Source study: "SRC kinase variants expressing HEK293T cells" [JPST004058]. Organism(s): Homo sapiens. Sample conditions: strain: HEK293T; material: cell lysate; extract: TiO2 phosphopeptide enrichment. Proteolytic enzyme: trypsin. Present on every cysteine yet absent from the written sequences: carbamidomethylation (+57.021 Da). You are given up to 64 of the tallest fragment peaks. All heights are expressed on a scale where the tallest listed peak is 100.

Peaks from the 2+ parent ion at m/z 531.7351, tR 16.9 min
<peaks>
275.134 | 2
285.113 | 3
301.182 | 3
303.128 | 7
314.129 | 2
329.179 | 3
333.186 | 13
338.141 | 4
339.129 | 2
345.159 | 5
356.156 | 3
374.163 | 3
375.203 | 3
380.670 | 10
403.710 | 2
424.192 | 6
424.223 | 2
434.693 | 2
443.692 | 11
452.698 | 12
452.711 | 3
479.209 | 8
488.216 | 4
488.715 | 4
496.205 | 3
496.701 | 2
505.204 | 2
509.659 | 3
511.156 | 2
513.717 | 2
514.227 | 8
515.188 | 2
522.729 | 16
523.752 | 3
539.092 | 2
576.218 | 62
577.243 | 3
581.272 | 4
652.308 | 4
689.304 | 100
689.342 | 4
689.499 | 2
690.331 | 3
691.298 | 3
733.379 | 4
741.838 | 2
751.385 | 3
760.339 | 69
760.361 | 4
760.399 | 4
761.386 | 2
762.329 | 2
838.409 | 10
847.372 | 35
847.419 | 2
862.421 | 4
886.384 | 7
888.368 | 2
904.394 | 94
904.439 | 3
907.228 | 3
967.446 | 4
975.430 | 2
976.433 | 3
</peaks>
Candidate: SAGSALY[Phospho]ASR 0.99
Theoretical neutral mass: 1061.4543 Da
Error: +1.3 ppm
Backbone bonds with an ion: 7 of 9
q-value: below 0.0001
Protein: Mannose-1-phosphate guanylyltransferase regulatory subunit alpha (GMPPA, Q96IJ6)
Protein positions: 250-259
Species: Homo sapiens
Residues the ladder does not order: A8-R10
Marked peaks: 689.304 y5+, 904.394 y8+, 760.339 y6+, 576.218 y4+, 847.372 y7+, 522.729 prec-H2O++, 333.186 y3+, 452.698 y8++, 443.692 y8-H2O++, 380.670 y6++, 479.209 y9-H2O++, 886.384 y8-H2O+, 303.128 b4+, 424.192 y7++, 345.159 y5++, 488.715 y9++ isotope, 488.216 y9++, 374.163 b5+, 329.179 int. GSAL, 356.156 b5-H2O+, 515.188 int. SALY[Phospho], 975.430 y9+, 275.134 a4+